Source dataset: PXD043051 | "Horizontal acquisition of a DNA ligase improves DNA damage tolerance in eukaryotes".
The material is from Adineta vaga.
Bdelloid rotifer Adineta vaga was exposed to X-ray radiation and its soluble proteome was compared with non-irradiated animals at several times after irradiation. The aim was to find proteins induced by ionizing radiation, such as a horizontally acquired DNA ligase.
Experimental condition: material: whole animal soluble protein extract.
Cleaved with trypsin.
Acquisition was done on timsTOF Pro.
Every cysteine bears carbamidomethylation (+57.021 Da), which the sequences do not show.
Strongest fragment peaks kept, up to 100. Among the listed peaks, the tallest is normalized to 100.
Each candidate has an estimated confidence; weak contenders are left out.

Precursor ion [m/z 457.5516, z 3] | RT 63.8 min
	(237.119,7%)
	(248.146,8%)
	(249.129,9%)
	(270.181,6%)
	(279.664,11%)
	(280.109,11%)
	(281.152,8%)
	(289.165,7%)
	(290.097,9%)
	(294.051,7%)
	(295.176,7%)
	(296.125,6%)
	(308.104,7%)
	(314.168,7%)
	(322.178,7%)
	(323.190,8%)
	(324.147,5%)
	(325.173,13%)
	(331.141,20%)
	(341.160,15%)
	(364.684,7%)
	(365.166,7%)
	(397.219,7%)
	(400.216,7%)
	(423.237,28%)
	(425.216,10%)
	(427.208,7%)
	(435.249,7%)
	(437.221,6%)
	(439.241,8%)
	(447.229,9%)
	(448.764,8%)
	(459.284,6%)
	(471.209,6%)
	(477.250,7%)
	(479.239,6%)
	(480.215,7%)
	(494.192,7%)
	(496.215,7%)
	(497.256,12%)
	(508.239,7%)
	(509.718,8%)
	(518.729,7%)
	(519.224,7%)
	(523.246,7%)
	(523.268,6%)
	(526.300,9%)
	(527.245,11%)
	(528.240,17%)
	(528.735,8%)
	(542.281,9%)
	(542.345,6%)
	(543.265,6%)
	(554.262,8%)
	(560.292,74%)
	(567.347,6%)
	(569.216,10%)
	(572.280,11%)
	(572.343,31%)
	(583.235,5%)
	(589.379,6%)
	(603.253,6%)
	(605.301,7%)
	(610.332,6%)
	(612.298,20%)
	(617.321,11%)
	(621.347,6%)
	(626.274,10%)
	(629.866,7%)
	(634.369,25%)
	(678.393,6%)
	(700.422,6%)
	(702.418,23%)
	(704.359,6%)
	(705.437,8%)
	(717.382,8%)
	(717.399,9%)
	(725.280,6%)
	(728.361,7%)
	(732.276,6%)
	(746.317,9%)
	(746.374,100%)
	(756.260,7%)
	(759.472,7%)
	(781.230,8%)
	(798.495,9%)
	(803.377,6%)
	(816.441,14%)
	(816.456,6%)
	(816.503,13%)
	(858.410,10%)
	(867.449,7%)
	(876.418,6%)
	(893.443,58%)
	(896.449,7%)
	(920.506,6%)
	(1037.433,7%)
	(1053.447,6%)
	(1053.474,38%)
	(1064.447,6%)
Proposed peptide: FAVCFWHTFR (confidence 99%)
Modified residues: only the fixed ones; Chemical formula: C67H87N17O13S; Calculated mass: 1369.6390 Da; Precursor error: -4.4 ppm; Intensity explained: 34%; Bond coverage: 6 of 9; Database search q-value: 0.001; Residues the ladder does not order: A2-V3, T8-R10
Annotated peaks:
y3 +TFR: 423.237
y4 +H: 560.292
y5 +W: 746.374
y6 +F: 893.443
y6++: 447.229
y7 +C: 1053.474
y7++: 527.245
y9++ +AV: 612.298
y4-H2O: 542.281
y4-NH3: 543.265
y5-H2O: 728.361
y5-H2O++: 364.684
y6-NH3: 876.418
y7-NH3++: 518.729